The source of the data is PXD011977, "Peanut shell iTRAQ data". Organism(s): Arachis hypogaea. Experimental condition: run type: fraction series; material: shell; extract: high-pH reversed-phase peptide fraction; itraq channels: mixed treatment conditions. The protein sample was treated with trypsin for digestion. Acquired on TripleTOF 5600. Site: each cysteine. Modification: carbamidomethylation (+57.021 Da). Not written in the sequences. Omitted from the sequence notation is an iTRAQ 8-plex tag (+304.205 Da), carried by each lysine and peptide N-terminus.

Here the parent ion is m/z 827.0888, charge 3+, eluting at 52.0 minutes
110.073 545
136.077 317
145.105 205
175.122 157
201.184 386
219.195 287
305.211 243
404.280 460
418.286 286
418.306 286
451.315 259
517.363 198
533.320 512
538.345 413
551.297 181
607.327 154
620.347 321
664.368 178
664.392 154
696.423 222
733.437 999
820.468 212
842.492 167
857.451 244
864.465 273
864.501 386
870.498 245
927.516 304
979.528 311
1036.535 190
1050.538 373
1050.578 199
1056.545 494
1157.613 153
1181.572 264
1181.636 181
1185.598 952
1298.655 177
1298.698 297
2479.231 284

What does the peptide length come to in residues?
It contains 20 residues.

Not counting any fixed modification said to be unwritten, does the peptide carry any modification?
No, nothing to report.

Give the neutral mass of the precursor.
2478.245 Da, obtained as 3 × (m/z − 1.00728).

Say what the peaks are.
110.073 → imm H
175.122 → y1
305.211 → intact tag
404.280 → b1
517.363 → b2
551.297 → y5
664.368 → y6
733.437 → b4
864.501 → y8
870.498 → b5
927.516 → b6
979.528 → y9
1050.538 → y10
1056.545 → b7
1157.613 → a8
1185.598 → b8
1298.698 → b9

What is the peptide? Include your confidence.
VITDHGEELMADTVLFATGR (prob. 99%)